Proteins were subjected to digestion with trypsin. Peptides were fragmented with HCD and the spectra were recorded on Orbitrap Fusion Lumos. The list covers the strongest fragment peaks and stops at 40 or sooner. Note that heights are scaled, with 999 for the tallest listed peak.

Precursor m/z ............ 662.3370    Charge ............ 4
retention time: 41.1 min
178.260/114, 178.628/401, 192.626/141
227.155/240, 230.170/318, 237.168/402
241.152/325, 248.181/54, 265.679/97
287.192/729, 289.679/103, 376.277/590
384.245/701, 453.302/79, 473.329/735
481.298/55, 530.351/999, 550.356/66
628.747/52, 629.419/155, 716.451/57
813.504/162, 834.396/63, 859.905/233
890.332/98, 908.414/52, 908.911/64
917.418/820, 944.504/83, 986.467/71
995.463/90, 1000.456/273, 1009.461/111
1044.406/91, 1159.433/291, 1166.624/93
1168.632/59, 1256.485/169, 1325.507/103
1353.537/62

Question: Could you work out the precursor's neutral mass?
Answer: Mass (neutral) 2645.319 Da, computed as (m/z − 1.00728) × 4.

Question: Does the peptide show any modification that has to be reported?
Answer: Yes, record a TMT 6/10/11-plex tag on the N-terminus and a TMT 6/10/11-plex tag on K21.

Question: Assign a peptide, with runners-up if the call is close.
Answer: (tmt)-GPPPPPGDENREMDDPSVGPK(tmt)
Est. probability: 99%
Also possible: none close

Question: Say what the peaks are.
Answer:
mz,ion
376.277,y1
473.329,y2
237.168,y2^2
530.351,y3
265.679,y3^2
629.419,y4
716.451,y5
813.504,y6
986.467,y16^2
287.192,b1
384.245,b2
481.298,b3
944.504,b8
859.905,b14^2
917.418,b15^2
1009.461,b17^2
908.414,b15-18^2
908.911,b15-17^2
1000.456,b17-18^2
453.302,a3
230.170,whole tag

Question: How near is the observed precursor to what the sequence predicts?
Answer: m/z calculated: 662.3363. Resulting error: +1.1 ppm.

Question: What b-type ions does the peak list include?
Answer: b1, b2, b3, b8, b14, b15 and b17.

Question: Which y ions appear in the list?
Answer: y1, y2, y3, y4, y5, y6 and y16.

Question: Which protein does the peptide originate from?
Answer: Splicing factor 3B subunit 2 (I79_017595, G3I2F2), residues 288 to 308; the same sequence is also encoded elsewhere (other genes: 1).